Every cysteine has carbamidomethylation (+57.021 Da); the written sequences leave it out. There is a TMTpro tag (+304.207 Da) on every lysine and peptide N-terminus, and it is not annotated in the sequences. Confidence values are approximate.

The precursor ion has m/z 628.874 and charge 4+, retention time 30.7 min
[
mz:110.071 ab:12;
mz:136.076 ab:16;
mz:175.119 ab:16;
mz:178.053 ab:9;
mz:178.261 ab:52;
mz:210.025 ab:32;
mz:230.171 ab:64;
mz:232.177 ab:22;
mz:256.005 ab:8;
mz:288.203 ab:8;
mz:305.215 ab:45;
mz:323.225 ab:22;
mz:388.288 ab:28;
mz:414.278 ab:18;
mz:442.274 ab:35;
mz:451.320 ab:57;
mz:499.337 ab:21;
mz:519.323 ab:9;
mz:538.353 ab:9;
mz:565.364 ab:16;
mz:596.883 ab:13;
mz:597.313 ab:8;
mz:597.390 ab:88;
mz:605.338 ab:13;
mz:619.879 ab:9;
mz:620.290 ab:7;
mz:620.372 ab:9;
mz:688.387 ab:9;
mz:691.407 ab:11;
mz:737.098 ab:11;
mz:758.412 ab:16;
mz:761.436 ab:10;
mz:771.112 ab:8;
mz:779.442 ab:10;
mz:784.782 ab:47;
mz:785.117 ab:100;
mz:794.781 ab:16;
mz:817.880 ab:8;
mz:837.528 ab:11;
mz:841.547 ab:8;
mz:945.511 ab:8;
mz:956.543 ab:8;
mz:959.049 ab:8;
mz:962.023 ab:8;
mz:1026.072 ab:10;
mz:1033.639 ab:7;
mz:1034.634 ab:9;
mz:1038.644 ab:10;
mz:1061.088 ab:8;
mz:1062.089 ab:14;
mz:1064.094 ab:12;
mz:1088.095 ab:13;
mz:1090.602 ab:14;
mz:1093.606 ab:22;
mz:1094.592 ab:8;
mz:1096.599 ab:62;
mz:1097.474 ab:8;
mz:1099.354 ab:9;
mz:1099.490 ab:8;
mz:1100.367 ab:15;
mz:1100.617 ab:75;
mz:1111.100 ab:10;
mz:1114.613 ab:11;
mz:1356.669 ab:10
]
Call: HYKTDFDKNK
Match confidence: secure
Also possible: none in contention
Chemical formula: C90[13C]28H186N20[15N]8O30; Cleavages seen: 6 of 9; Stretches of unproven order: T4-D7
Peak assignments:
- 451.320: y1
- 305.215: cleaved tag
- 442.274: b1
- 499.337: y3^2
- 414.278: a1
- 758.412: b7^2
- 565.364: y2
- 136.076: immonium Y
- 605.338: b2
- 110.071: immonium H
- 519.323: b3^2

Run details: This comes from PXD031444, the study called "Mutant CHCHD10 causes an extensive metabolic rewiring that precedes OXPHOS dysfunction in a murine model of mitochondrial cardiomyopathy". Organism: Mus musculus. Conditions of this sample: material: heart. Cleaved with trypsin. Instrument: Orbitrap Fusion Lumos; fragmentation: HCD.